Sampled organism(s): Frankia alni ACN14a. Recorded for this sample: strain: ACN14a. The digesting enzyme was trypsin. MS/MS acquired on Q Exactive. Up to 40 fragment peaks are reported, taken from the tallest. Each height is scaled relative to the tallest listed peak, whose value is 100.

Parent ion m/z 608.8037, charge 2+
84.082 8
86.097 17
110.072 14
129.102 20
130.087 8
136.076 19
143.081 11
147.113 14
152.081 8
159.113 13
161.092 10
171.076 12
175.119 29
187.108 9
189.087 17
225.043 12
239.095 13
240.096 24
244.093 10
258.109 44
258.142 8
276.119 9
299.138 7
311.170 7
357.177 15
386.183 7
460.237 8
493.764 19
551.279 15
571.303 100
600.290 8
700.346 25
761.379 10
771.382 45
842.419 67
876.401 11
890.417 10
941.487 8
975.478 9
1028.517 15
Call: STSVAAEPAPMR, very high
Modifications: none
Precursor error: +0.9 ppm
Intensity explained: 62%
Bond coverage: 7 of 11
Protein's organism: Frankia alni
Annotation: y1 +R = 175.119 | y5 = 571.303 | y6 +E = 700.346 | y7 +A = 771.382 | y8 +A = 842.419 | y9 +V = 941.487 | y10 +S = 1028.517 | b2 +ST = 189.087 | b3 +S = 276.119 | y3-NH3 = 386.183 | b2-H2O = 171.076 | b3-H2O = 258.109 | b4-H2O = 357.177 | a2 = 161.092 | p-NH3(2+) = 600.290 | int AA = 143.081 | int SV-CO = 159.113 | int SV = 187.108